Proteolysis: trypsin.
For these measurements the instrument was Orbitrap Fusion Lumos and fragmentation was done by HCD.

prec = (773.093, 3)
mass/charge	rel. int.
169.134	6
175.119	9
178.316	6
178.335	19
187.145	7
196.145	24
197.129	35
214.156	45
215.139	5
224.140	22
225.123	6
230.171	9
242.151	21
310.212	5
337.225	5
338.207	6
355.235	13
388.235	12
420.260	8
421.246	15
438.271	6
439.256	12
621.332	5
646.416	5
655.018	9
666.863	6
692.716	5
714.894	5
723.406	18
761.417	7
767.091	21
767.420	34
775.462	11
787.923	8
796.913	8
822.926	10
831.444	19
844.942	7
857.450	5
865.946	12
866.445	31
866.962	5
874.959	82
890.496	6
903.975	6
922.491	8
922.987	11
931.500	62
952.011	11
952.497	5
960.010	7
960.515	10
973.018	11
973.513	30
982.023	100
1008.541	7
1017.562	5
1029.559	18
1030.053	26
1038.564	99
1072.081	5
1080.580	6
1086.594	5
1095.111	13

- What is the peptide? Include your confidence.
  QLLTLSSELSQARDENK[TMT6plex]R
How sure: 99%

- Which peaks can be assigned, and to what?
  982.023 y15++, 1038.564 y16++, 874.959 y13++, 931.500 y14++, 214.156 a2, 197.129 int. LT-H2O, 767.420 prec-NH3+++, 866.445 y13-NH3++, 973.513 y15-NH3++, 1030.053 y16-NH3++, 224.140 b2-H2O, 242.151 b2, 767.091 prec-H2O+++, 831.444 y12++, 1029.559 y6-NH3, 723.406 y10++, 1095.111 y17++, 355.235 b3, 388.235 y4++, 439.256 b4-NH3, 865.946 y13-H2O++, 775.462 y4, 973.018 y15-H2O++, 922.987 y14-NH3++, 822.926 y12-NH3++, 230.171 cleaved tag, 175.119 y1, 655.018 y15+++, 787.923 y11++, 922.491 y14-H2O++, 187.145 int. LT-CO, 666.863 y9++, 338.207 b3-NH3, 225.123 b2-NH3, 438.271 b4-H2O, 890.496 y5, 646.416 y3, 1086.594 y17-NH3++, 215.139 int. LT, 692.716 y16+++, 337.225 b3-H2O, 714.894 y10-NH3++, 1072.081 b17++